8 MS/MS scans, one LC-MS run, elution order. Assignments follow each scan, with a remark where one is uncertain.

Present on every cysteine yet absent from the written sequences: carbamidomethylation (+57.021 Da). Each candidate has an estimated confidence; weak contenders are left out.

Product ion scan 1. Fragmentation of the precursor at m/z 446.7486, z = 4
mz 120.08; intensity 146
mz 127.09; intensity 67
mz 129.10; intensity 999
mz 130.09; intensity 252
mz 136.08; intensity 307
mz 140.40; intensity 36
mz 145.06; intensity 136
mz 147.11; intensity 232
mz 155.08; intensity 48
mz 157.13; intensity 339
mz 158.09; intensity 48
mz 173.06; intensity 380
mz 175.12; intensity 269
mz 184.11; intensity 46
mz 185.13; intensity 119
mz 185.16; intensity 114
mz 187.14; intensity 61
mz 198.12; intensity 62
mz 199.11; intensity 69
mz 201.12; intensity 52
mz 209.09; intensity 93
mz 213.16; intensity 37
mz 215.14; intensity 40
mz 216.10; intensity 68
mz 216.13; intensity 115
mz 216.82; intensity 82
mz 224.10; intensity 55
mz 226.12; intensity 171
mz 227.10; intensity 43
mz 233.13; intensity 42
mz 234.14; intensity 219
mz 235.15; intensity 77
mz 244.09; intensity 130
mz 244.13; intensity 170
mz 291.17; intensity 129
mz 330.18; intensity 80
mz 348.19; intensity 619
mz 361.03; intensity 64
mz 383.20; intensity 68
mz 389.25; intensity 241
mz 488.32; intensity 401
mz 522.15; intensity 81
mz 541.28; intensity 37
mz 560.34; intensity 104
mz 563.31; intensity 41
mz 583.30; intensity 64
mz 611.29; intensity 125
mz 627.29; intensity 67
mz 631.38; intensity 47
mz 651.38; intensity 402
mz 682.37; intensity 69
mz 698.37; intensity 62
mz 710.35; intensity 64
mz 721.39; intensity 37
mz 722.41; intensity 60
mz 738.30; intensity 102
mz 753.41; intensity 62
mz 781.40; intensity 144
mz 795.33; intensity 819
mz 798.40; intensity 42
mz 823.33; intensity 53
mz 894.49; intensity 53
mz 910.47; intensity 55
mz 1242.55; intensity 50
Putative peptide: ALDKPERPM(+15.99)VAIVGGSK 90%
Elemental formula: C77H134N22O24S; Taxon: Proteus mirabilis; Neutral mass: 1782.965 Da
Fragment assignments:
129.10 y1-H2O
130.09 y1-NH3
147.11 y1
157.13 a2
185.13 b2
216.13 y2-H2O
234.14 y2
291.17 y3
330.18 y4-H2O
348.19 y4
383.20 internal PER
560.34 y6
627.29 internal PERPM(+15.99)
631.38 y7

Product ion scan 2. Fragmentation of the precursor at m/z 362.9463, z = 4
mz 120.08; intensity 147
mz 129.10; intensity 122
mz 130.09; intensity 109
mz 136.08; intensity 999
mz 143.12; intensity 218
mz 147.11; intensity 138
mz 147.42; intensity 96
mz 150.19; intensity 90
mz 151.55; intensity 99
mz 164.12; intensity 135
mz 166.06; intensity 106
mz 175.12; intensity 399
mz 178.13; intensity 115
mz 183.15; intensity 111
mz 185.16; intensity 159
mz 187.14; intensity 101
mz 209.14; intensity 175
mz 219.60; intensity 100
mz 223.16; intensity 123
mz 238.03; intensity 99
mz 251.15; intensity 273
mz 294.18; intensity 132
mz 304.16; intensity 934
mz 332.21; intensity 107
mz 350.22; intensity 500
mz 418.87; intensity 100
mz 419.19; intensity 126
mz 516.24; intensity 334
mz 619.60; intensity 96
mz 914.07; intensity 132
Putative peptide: AVLHVLHYPDER 90%
Elemental formula: C66H101N19O18; Taxon: Proteus mirabilis; Neutral mass: 1447.756 Da
Fragment assignments:
136.08 immonium Y
143.12 a2
175.12 y1
223.16 internal LH-CO
251.15 internal LH
304.16 y2
350.22 internal VLH
419.19 y3
516.24 y4

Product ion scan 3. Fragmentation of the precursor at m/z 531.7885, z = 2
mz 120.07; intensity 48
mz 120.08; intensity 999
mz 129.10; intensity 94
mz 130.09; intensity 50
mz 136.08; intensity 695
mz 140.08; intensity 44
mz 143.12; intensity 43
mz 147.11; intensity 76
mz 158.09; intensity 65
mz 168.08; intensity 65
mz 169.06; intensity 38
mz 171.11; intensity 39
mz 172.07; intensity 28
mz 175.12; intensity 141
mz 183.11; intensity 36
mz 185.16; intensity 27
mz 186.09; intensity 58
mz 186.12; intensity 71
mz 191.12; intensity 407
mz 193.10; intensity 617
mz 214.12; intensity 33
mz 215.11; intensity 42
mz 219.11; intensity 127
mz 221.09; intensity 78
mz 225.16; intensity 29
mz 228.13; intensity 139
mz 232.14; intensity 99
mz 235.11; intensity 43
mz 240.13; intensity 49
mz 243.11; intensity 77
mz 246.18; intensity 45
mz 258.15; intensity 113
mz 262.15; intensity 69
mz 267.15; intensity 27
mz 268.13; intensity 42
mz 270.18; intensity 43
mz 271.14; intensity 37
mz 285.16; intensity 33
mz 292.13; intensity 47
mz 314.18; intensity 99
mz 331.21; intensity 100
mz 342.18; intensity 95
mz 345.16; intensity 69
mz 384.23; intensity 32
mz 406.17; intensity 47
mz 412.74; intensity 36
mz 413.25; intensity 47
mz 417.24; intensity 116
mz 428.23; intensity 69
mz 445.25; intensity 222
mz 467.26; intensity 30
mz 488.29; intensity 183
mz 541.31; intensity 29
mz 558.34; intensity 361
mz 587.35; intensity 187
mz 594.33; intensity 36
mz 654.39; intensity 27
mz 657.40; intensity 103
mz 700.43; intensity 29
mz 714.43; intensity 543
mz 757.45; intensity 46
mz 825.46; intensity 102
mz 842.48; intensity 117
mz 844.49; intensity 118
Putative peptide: GYQGVLNVGR 99%
Elemental formula: C46H75N15O14; Taxon: Proteus mirabilis; Neutral mass: 1061.562 Da
Fragment assignments:
136.08 immonium Y
158.09 y1-NH3
175.12 y1
186.09 internal QG
186.12 internal NV-CO
193.10 a2
214.12 internal NV
215.11 y2-NH3
221.09 b2
228.13 internal LN
232.14 y2
270.18 internal GVL
271.14 internal NVG
285.16 internal QGV
292.13 internal YQ
314.18 y3-NH3
331.21 y3
384.23 internal GVLN
406.17 b4
428.23 y4-NH3
445.25 y4
541.31 y5-NH3
558.34 y5
657.40 y6
714.43 y7
825.46 y8-NH3
842.48 y8
Probable co-eluting peptide: AFSGIVAGNVK/2 at m/z 531.80, with y1 147.11, b2 219.11, y2 246.18, y4 417.24, y5 488.29, y6 587.35, y7 700.43, y8 757.45, y9 844.49

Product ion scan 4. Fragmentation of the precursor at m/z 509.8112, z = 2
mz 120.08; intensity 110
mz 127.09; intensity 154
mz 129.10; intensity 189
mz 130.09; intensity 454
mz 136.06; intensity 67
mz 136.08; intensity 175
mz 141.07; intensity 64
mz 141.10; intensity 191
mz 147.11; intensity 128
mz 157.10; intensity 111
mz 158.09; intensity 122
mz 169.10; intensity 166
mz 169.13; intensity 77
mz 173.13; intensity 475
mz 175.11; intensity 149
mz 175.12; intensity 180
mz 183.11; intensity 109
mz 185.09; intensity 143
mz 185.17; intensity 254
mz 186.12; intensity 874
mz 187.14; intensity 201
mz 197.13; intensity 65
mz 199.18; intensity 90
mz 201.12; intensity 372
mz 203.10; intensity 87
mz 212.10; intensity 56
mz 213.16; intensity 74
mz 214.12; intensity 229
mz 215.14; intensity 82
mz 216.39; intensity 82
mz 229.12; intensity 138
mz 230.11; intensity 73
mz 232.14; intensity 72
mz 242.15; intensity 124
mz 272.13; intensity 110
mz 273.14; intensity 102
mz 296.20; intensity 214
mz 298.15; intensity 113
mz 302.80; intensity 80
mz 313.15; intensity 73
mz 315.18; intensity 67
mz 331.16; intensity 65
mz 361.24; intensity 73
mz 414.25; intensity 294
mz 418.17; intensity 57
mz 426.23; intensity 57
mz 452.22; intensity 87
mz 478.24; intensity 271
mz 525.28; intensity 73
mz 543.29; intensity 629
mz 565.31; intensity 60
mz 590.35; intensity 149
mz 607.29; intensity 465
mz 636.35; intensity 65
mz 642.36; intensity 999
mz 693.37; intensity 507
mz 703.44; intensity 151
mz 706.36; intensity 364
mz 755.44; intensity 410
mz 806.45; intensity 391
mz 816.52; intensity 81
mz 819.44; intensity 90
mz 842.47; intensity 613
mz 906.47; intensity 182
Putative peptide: TTLLTQTLK 90%
Elemental formula: C45H83N11O15; Taxon: Proteus mirabilis; Neutral mass: 1017.608 Da
Fragment assignments:
129.10 y1-H2O
130.09 y1-NH3
147.11 y1
175.11 a2
185.09 b2-H2O
203.10 b2
361.24 y3
590.35 y5
703.44 y6
816.52 y7

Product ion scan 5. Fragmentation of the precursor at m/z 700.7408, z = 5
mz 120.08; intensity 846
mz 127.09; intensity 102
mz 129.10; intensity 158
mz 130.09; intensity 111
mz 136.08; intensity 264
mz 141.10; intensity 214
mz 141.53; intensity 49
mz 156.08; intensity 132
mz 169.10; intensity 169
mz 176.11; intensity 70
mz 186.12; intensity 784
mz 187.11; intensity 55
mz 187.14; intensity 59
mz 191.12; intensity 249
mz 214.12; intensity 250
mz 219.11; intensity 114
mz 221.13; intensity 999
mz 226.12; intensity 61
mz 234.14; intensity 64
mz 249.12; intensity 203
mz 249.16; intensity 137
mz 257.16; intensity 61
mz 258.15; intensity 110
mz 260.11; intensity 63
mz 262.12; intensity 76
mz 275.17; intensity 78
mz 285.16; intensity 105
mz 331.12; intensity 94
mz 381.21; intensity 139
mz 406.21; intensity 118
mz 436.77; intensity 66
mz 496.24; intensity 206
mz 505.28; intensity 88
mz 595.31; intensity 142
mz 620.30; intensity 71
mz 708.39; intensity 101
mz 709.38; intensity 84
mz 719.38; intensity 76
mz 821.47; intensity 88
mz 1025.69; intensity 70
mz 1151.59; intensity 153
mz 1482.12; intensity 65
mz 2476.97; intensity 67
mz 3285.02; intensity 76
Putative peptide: NVAFNPEVHQAMTLIDSPEHEANHVVDVMQK 60%
Neutral mass: 3498.668 Da
Fragment assignments:
120.08 immonium F
129.10 y1-H2O
130.09 y1-NH3
186.12 a2
214.12 b2
257.16 a3
258.15 y2-NH3
275.17 y2
285.16 b3
406.21 y3
496.24 b9-NH3²⁺
505.28 y4
620.30 y5
719.38 y6
Probable co-eluting peptide: TFSDQILVDFSK/2 at m/z 700.36, with y2 234.14, b2 249.12, y3 381.21, y5 595.31, y6 708.39, y10 1151.59

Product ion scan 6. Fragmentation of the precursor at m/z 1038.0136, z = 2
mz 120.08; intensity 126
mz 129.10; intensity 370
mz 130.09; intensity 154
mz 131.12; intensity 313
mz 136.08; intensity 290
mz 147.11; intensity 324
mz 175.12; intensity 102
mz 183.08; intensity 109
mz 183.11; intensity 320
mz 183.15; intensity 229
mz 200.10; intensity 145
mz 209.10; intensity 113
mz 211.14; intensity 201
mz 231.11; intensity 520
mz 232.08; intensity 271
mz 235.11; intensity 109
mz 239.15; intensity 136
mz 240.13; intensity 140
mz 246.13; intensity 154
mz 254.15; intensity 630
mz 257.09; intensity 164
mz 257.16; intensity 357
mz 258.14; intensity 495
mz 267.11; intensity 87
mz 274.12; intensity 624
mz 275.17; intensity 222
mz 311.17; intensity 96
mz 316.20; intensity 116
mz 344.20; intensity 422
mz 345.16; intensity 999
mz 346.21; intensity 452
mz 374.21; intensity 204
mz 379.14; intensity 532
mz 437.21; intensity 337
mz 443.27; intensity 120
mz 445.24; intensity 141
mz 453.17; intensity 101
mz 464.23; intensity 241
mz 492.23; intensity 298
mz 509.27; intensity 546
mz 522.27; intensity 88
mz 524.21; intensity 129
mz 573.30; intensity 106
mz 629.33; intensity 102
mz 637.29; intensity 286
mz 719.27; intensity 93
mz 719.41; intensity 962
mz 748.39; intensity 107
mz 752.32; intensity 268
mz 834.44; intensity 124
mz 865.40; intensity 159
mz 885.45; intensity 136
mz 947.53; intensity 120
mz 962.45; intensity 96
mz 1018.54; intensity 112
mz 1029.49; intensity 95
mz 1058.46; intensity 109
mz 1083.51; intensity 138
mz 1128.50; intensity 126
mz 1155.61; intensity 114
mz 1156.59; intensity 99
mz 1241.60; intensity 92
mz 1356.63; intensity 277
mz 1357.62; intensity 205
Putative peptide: ICAFIDAEHALDPIYAQK 99%
Elemental formula: C94H143N23O28S; Taxon: Proteus mirabilis; Neutral mass: 2074.013 Da
Fragment assignments:
120.08 immonium F
129.10 y1-H2O
130.09 y1-NH3
136.08 immonium Y
147.11 y1
183.15 internal PI-CO
200.10 internal AQ
209.10 internal HA
211.14 internal PI
232.08 internal CA
235.11 internal YA
246.13 a2
257.16 y2-H2O
258.14 y2-NH3
267.11 internal EH
274.12 b2
275.17 y2
345.16 b3
346.21 y3
374.21 internal PIY
379.14 internal CAF
437.21 internal HALD
445.24 internal PIYA
453.17 internal DAEH
464.23 a4
492.23 b4
509.27 y4
573.30 internal PIYAQ
719.41 y6
834.44 y7
947.53 y8
1018.54 y9
1029.49 precursor-NH3²⁺
1128.50 b10
1155.61 y10
1241.60 b11
1356.63 b12

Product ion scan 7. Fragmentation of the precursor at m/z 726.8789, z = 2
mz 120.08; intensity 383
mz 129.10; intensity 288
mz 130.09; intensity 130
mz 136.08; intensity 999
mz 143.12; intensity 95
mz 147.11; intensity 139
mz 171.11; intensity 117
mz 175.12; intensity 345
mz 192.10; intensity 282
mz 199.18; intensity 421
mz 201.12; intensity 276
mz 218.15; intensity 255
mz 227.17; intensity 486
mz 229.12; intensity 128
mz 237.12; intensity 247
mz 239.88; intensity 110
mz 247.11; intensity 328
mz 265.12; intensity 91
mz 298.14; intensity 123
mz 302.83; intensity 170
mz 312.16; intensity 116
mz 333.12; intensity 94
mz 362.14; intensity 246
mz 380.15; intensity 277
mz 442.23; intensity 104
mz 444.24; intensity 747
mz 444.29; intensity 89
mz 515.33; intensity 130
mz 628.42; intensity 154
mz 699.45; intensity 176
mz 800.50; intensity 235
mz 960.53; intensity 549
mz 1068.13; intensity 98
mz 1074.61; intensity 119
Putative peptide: YTDICTAIAGLVR 99%
Elemental formula: C63H105N17O20S; Taxon: Proteus mirabilis; Neutral mass: 1451.743 Da
Fragment assignments:
136.08 immonium Y
143.12 internal GL-CO
171.11 internal GL
175.12 y1
201.12 internal DI-CO
229.12 internal DI
237.12 a2
247.11 b2-H2O
265.12 b2
362.14 b3-H2O
380.15 b3
444.29 y4
515.33 y5
628.42 y6
699.45 y7
800.50 y8
960.53 y9

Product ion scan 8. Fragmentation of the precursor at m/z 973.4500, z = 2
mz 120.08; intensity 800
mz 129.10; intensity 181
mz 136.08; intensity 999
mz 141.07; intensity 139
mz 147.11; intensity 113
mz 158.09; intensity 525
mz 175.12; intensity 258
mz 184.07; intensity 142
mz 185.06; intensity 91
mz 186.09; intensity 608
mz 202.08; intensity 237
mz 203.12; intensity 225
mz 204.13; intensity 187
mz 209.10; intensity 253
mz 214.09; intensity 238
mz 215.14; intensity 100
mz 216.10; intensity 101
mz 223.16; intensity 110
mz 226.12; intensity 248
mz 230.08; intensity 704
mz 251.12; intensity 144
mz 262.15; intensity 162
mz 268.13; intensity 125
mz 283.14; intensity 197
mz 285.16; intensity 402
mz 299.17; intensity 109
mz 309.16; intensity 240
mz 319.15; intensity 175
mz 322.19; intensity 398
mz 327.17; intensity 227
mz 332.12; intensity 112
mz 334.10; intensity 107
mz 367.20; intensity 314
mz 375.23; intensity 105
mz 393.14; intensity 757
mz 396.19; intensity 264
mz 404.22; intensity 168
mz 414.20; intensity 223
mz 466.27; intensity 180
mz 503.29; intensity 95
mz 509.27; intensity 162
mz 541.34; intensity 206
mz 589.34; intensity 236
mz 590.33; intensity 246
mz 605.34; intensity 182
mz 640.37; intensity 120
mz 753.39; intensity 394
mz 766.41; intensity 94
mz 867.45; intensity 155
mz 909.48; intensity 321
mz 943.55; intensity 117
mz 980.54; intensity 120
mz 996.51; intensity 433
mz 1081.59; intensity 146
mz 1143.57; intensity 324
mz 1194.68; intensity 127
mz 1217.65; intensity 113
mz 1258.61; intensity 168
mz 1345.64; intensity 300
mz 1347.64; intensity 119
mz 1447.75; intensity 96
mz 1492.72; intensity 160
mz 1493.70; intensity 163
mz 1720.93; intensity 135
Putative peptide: FMDGEGFLDVETPM(+15.99)LTK 50%; alternatively FM(+15.99)DGEGFLDVETPMLTK 5%
The site of the modification is ambiguous.
Neutral mass: 1944.885 Da
Fragment assignments (best match):
120.08 immonium F
129.10 y1-H2O
147.11 y1
251.12 a2
605.34 y5

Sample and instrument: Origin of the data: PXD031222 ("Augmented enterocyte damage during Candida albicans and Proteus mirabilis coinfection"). Species listed for the study: Candida albicans and Proteus mirabilis HI4320. Experimental condition: strain: HI4320; medium: KBM cell culture medium; treatment: none (unconditioned medium); time: 5 h. Peptides were produced with trypsin as the protease. Which instrument? Q Exactive HF.